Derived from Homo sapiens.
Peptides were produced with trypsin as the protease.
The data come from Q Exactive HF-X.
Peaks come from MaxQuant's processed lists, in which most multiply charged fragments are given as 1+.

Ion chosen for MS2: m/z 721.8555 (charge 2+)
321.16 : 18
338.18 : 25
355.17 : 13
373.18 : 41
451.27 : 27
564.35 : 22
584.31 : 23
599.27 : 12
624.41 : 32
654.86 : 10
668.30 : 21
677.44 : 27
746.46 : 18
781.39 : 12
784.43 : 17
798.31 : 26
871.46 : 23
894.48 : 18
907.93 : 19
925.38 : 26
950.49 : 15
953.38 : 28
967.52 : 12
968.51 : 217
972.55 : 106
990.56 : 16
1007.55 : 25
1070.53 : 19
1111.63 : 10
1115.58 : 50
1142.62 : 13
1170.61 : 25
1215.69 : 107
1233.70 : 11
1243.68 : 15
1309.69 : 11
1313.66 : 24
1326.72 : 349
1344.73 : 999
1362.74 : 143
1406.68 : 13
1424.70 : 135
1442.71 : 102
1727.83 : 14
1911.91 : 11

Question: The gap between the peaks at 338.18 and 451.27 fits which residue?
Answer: Here the gap is 113.09, a match for leucine or isoleucine (L/I) with its residue mass of 113.08.

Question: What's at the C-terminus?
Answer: Arginine, written R.

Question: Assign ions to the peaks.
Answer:
1215.69 → y10-H3PO4
972.55 → y8-H3PO4
1442.71 → precursor
373.18 → b3
451.27 → y3
677.44 → y5
1007.55 → b9-H3PO4
1170.61 → b10-H3PO4
338.18 → y2
1313.66 → y10
564.35 → y4
668.30 → b6-H3PO4
1070.53 → y8
746.46 → y6-H3PO4
321.16 → y2-NH3
894.48 → b8-H3PO4
355.17 → b3-H2O
781.39 → b7-H3PO4
599.27 → b5

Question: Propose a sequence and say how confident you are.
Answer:
  ESRPES[Phospho]IIIYR 99%